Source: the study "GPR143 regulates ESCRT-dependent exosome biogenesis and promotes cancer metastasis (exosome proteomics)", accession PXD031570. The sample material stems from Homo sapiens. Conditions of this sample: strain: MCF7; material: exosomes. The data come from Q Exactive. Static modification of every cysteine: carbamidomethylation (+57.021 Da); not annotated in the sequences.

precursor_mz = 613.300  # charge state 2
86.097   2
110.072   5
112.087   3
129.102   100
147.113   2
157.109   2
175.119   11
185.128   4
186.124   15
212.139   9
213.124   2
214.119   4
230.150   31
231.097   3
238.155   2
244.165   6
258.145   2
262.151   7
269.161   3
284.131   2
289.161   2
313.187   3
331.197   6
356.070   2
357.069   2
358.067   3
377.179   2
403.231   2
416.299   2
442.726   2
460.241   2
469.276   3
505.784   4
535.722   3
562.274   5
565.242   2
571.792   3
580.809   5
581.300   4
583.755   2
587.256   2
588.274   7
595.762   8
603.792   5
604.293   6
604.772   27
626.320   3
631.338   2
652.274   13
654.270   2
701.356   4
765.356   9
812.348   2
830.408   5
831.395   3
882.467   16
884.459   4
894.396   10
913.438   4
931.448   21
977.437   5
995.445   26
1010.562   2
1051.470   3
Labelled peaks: none made
Top hit: unknown
Neutral mass: 1224.585 Da